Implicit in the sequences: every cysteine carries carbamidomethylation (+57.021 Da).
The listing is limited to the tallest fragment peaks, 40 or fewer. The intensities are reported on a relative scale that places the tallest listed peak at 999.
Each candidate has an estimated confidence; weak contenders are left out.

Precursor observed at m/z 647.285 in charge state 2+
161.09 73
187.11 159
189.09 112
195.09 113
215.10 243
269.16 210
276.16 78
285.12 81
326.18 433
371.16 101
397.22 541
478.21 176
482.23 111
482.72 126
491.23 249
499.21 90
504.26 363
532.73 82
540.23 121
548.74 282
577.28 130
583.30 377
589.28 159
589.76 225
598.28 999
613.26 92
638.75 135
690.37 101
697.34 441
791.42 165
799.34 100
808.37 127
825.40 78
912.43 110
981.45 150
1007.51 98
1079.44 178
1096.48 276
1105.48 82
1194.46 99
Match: STS[Phospho]FTLVSDEK (almost certain, 99%)
Mods: phosphorylation on S3
Share of listed intensity explained: 18%
Bonds covered: 6 of 10
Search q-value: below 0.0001
Observed mass: 1292.555 Da
Stretches of unproven order: S1-T2, S3-F4, S8-D9, E10-K11
Interpreted peaks: {"y2 +EK": 276.16, "y4 +SD": 478.21, "y5 +V": 577.28, "y6 +L": 690.37, "y7 +T": 791.42, "y9 +S[Phospho]F": 1105.48, "b2 +ST": 189.09, "y9-H3PO4": 1007.51, "y9-H3PO4++": 504.26, "a2": 161.09}

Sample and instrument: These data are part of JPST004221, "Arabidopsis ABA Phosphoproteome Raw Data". Species of origin: Arabidopsis thaliana. Sample conditions: strain: Col-0; genotype: wild type; material: root; treatment: abscisic acid (ABA); dose: 50 µM; time: 0 min; extract: phosphopeptide enrichment (HAMMOC). Digestion protease: trypsin. Spectra were acquired by HCD fragmentation; the instrument was Q Exactive.